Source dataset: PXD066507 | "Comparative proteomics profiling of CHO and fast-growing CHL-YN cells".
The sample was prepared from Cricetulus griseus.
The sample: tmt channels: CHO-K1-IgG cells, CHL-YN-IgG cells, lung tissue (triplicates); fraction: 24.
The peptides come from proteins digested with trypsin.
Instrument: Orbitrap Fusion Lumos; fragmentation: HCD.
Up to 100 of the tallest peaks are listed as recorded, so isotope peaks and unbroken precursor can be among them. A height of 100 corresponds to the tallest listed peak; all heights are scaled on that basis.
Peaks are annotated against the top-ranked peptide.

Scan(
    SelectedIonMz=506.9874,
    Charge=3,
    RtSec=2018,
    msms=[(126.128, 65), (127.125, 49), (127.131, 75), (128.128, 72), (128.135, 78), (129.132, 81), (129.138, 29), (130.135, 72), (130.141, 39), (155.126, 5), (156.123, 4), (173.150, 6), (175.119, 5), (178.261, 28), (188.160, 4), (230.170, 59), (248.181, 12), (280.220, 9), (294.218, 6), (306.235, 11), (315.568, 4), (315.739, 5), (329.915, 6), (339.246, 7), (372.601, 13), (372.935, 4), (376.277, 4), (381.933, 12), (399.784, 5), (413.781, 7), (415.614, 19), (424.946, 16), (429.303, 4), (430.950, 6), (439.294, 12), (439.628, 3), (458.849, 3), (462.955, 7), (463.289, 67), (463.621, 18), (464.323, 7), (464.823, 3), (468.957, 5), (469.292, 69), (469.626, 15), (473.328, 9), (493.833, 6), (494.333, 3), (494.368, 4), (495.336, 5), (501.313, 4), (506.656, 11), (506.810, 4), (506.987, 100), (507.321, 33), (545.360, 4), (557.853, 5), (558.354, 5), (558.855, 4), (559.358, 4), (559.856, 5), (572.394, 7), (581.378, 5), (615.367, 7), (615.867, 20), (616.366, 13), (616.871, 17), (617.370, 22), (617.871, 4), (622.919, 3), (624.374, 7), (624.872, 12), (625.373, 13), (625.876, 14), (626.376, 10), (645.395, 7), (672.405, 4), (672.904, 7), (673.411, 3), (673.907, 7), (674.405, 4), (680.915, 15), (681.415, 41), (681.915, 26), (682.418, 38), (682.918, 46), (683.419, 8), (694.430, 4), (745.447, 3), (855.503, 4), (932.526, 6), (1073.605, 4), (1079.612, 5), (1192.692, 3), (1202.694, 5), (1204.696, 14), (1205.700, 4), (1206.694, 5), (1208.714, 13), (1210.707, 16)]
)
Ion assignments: 932.526 (y6), 294.218 (b1++), 572.394 (b4++), 694.430 (b6++), 501.313 (precursor-NH3+++), 506.987 (precursor+++), 230.170 (tag ion), 126.128 (tag reporter), 127.125 (tag reporter), 127.131 (tag reporter), 128.128 (tag reporter), 128.135 (tag reporter), 129.132 (tag reporter), 129.138 (tag reporter), 130.135 (tag reporter), 130.141 (tag reporter), 507.321 (precursor+++ iso1)
Top candidate: [TMT6plex]-K[TMT6plex]K[TMT6plex]AQEDL
Match probability: 70%